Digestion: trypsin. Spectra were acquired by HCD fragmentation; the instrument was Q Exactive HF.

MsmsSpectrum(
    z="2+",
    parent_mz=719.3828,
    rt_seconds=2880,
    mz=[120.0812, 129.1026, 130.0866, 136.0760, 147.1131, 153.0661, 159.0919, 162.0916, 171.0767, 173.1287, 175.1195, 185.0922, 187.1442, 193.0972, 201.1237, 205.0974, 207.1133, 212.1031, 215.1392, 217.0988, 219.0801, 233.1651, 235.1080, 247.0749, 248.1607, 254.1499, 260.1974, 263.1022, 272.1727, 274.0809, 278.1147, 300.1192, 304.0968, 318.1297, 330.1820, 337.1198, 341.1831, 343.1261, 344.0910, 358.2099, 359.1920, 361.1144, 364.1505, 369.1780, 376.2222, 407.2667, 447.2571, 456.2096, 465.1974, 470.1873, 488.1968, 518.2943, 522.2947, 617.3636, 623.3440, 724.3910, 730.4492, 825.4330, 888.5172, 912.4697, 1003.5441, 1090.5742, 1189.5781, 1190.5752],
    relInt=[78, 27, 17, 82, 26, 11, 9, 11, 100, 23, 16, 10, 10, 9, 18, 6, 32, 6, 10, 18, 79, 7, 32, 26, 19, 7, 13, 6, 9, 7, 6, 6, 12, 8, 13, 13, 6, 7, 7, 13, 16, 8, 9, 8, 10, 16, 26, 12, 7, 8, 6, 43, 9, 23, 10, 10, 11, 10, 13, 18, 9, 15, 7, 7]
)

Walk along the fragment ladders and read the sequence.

The precursor appears at m/z 719.3828 with charge 2+; its neutral mass is 1436.751 Da.

Series: y; read from: C-terminus; start: water plus a proton (19.018):
y1 147.1131: +128.0953 = K
y2 248.1607: +101.0476 = T
y3 376.2222: +128.0615 = Q
y4 447.2571: +71.0349 = A
y5 518.2943: +71.0372 = A
y6 617.3636: +99.0693 = V
y7 730.4492: +113.0856 = L/I
y9 888.5172: +158.0680 = a gap that fits A + S, or G + T (order open)
y10 1003.5441: +115.0269 = D
y11 1090.5742: +87.0301 = S
Whole peptide (MH+) minus the last y ion: 347.18 = unidentified residues

These steps get as far as {347.18}SD{158.0680}LVAAQTK, leaving the gaps open. L = Leu or Ile.

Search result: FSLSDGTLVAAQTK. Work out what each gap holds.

- FSL: calculated 347.185, observed 347.18
- GT: calculated 158.069, observed 158.0680
The whole peptide comes to 1436.751 Da, against 1436.751 measured.

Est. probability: 99%
Annotation:
- Imm-F, 120.08
- y1-18, 129.10
- y1-17, 130.09
- y1, 147.11
- a2, 207.11
- b2-18, 217.10
- b2, 235.11
- y2, 248.16
- b3-18, 330.18
- y3-18, 358.21
- y3-17, 359.19
- y3, 376.22
- y4, 447.26
- y5, 518.29
- y6, 617.36
- y7, 730.45
- y9, 888.52
- y10, 1003.54
- y11, 1090.57